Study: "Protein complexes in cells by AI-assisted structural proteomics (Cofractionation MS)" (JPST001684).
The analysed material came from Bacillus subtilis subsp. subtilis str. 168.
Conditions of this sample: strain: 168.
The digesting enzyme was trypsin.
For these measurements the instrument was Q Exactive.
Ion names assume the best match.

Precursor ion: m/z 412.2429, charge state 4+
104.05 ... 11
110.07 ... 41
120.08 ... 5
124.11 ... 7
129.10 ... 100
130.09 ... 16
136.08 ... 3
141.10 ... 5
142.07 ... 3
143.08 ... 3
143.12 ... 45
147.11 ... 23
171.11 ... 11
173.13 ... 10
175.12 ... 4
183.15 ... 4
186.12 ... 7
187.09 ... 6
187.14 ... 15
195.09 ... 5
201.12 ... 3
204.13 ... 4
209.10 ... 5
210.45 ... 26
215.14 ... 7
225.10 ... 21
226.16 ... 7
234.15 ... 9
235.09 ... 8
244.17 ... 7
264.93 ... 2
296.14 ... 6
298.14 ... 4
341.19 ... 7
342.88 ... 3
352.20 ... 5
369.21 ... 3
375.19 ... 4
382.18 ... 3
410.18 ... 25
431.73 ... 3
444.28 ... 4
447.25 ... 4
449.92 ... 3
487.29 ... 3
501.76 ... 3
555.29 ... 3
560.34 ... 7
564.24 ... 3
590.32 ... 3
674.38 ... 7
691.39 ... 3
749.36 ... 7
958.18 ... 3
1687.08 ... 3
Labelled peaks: 147.11 [y1 +K], 234.15 [y2 +S], 444.28 [y4 +PL], 674.38 [y12++], 449.92 [y12+++], 171.11 [b2 +AV], 129.10 [y1-H2O], 130.09 [y1-NH3], 141.10 [b3-H2O++], 143.12 [a2], 110.07 [imm(H)]
Peptide matches: {"AVKPAHQSNRLPLSK": 0.90}
Mods: none
Error: +0.1 ppm
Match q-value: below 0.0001
From protein: Putative NAD(P)H nitroreductase YodC (yodC, P81102)
Neutral mass: 1644.942 Da